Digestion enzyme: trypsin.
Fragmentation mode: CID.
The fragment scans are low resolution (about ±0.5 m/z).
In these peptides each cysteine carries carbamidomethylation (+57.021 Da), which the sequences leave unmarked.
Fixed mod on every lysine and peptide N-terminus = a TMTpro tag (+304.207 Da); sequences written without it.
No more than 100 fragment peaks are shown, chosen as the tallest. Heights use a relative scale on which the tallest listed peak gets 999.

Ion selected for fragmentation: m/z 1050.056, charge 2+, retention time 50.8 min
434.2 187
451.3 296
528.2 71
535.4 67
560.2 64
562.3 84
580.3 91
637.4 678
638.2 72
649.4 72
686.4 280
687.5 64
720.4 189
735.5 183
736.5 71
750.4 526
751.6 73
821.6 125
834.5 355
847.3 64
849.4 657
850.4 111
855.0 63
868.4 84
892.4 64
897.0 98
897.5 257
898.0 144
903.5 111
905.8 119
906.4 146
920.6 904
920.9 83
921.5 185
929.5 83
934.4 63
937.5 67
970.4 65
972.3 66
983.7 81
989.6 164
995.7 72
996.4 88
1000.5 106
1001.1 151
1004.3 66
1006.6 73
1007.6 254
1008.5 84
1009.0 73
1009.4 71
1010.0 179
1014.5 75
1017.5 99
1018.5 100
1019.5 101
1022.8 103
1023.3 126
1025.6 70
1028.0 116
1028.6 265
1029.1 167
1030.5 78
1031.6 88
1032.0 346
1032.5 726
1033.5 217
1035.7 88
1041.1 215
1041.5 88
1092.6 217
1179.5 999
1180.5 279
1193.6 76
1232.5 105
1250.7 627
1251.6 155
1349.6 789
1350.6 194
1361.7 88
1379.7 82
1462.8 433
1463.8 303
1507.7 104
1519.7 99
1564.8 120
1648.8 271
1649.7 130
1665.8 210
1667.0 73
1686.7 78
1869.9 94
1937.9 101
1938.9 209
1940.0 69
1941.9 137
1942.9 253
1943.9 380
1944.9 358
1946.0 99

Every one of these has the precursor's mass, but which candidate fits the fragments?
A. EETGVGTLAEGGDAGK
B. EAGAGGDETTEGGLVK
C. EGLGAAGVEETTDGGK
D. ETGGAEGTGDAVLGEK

The answer is ETGGAEGTGDAVLGEK, option D. Matching b and y ions: 7 for A, 11 for B, 4 for C and 25 for D.

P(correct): 99%
Identified fragments:
b10: 1179.5
y6: 920.6
b12: 1349.6
y3: 637.4
b6 or y5: 849.4
y10: 1250.7
y4: 750.4
b13: 1462.8
b13 iso1: 1463.8
y1: 451.3
b10 iso1: 1180.5
b15: 1648.8
b8: 1007.6
y8: 1092.6
parent-H2O^2: 1041.1
y15: 1665.8
b12 iso1: 1350.6
b5: 720.4
b1: 434.2
y10 iso1: 1251.6
b7: 906.4
b15 iso1: 1649.7
y14: 1564.8
y6-NH3: 903.5
b11-H2O: 1232.5
y13: 1507.7
y7-NH3: 1018.5
b14: 1519.7
y2: 580.3
y11-H2O: 1361.7
y7: 1035.7
y2-H2O: 562.3
b8 iso1: 1008.5
y11: 1379.7
y9: 1193.6
y15 iso1: 1667.0
b4: 649.4
b2: 535.4